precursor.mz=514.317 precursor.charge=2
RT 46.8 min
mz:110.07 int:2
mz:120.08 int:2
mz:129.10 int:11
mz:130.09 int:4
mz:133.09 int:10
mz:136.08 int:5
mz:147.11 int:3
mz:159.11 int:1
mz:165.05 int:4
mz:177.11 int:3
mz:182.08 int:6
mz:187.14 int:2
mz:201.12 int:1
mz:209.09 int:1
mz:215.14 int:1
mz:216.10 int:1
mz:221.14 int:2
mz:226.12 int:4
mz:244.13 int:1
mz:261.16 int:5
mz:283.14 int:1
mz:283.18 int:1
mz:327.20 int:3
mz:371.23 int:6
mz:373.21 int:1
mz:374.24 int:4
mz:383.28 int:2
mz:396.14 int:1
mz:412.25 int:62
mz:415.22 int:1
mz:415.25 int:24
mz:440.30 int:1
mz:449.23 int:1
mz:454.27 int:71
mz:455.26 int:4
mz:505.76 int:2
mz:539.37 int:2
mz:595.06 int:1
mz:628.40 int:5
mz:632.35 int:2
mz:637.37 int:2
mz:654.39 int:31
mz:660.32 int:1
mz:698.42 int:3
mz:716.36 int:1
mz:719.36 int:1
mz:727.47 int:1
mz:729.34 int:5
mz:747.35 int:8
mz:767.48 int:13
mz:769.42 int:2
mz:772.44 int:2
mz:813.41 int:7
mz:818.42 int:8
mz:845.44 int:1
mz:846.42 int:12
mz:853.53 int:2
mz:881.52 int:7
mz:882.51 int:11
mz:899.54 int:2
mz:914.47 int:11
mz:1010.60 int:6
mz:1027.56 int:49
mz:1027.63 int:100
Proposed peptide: RIIGVDINK (confidence 0.90)
Theoretical neutral mass: 1026.6186 Da | Intensity explained: 34% | Backbone bonds with an ion: 6 of 8 | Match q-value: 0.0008 | Source protein: Alcohol dehydrogenase class-3 (ADH5, P11766) | Location: 218-226 | Organism: Homo sapiens | Observed mass: 1026.619 Da | Residues whose order the peaks leave open: R1-I3
Matched peaks: 147.11 -> y1+ | 261.16 -> y2+ | 374.24 -> y3+ | 383.28 -> b3+ | 440.30 -> b4+ | 539.37 -> b5+ | 654.39 -> b6+ | 767.48 -> b7+ | 881.52 -> b8+ | 129.10 -> y1-H2O+ | 130.09 -> y1-NH3+ | 244.13 -> y2-NH3+ | 637.37 -> b6-NH3+ | 853.53 -> a8+ | 1027.63 -> prec+

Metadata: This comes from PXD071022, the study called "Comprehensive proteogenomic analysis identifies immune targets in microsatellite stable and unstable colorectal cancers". Sampled organism(s): Homo sapiens. The sample: material: primary tumor tissue (colon); clinical group: colorectal adenocarcinoma; extract: HLA class I peptides (W6/32 immunoprecipitation). The experiment did not involve protease digestion of the sample. Analysis was carried out on Orbitrap Ascend.